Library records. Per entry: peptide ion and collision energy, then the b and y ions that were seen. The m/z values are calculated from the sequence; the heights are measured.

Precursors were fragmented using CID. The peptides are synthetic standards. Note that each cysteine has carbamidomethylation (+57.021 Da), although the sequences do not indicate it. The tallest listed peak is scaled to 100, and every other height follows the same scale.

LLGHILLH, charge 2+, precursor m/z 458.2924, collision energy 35
156.077	34	y1
227.175	16	b2
269.161	8	y2
284.197	4	b3
316.698	18	y5^2
345.208	100	y6^2
382.245	13	y3
401.750	50	y7^2
421.256	14	b4
495.329	19	y4
534.340	23	b5
632.388	8	y5
647.424	14	b6
689.409	86	y6
760.508	47	b7
802.493	5	y7

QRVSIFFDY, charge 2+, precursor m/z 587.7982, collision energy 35
182.081	12	y1
285.167	7	b2
297.108	43	y2
366.214	2	b6^2
384.235	4	b3
439.748	9	b7^2
444.177	25	y3
471.267	11	b4
497.261	100	b8^2
523.769	3	y8^2
704.329	4	y5
731.420	49	b6
791.361	3	y6
878.488	65	b7
890.429	7	y7
993.515	28	b8

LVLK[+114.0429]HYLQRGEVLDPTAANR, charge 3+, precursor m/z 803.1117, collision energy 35
315.172	1	y6^2
326.244	1	b3
360.199	1	y3
431.236	1	y4
532.284	2	y5
543.283	2	y10^2
568.382	6	b4
629.337	84	y6
633.378	6	b9^2
649.844	5	y12^2
661.888	3	b10^2
705.441	9	b5
713.873	7	y13^2
726.410	25	b11^2
744.363	13	y7
770.416	14	y14^2
775.944	16	b12^2
832.486	18	b13^2
851.947	17	y15^2
857.448	9	y8
868.504	4	b6
889.999	100	b14^2
920.477	46	y16^2
938.526	2	b15^2
956.516	7	y9
981.588	5	b7
989.049	2	b16^2
1024.568	3	b17^2
1041.546	10	y17^2
1060.087	1	b18^2
1085.559	1	y10
1098.088	17	y18^2
1109.647	4	b8
1117.108	1	b19^2
1142.580	3	y11

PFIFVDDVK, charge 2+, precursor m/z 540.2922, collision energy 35
245.128	47	b2
246.181	40	y2
288.155	2	y5^2
358.213	22	b3
361.208	9	y3
361.690	2	y6^2
418.232	1	y7^2
476.235	7	y4
491.766	1	y8^2
505.281	10	b4
575.304	15	y5
604.349	6	b5
719.376	9	b6
722.372	69	y6
834.403	46	b7
835.456	100	y7
933.472	3	b8
982.524	9	y8

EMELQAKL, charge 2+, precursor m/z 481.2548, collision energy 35
260.197	24	y2
261.090	5	b2
331.234	36	y3
351.213	12	y6^2
390.133	2	b3
415.707	100	b7^2
416.733	17	y7^2
459.293	33	y4
572.377	9	y5
631.276	9	b5
701.419	23	y6
702.313	29	b6
830.408	19	b7

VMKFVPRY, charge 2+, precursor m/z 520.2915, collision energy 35
182.081	3	y1
231.116	5	b2
338.182	3	y2
359.211	6	b3
405.237	89	y6^2
429.755	7	b7^2
435.235	30	y3
470.757	26	y7^2
506.280	22	b4
534.303	38	y4
605.348	12	b5
681.372	100	y5
809.467	28	y6
858.502	2	b7

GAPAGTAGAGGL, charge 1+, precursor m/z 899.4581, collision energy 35
445.241	3	y6
526.262	6	b7
546.288	2	y7
583.283	3	b8
603.310	8	y8
654.321	12	b9
711.342	8	b10
768.363	11	b11
771.400	100	y10

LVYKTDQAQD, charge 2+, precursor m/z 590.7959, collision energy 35
213.160	16	b2
262.103	6	y2
303.186	3	b5^2
333.140	16	y3
376.223	5	b3
424.729	6	b7^2
460.248	9	b8^2
461.199	10	y4
484.720	21	y8^2
504.318	11	b4
524.277	100	b9^2
534.254	6	y9^2
576.226	10	y5
605.366	4	b5
677.274	8	y6
720.393	10	b6
805.369	12	y7
848.451	29	b7
919.488	29	b8
968.432	78	y8
1047.547	1	b9

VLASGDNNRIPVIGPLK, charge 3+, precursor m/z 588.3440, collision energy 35
213.160	6	b2
284.197	2	b3
362.242	2	y7^2
464.236	1	b9^2
520.778	6	b10^2
696.902	6	y13^2
723.476	6	y7
740.418	14	y14^2
775.936	100	y15^2
832.478	6	y16^2

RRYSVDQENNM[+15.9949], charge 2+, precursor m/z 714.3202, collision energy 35
280.096	2	y2
313.210	3	b2
389.204	11	b6^2
394.139	4	y3
453.233	3	b7^2
517.754	12	b8^2
574.776	5	b9^2
631.797	28	b10^2
651.240	36	y5
662.373	4	b5
777.400	100	b6
905.459	1	b7
1034.501	2	b8
1115.431	1	y9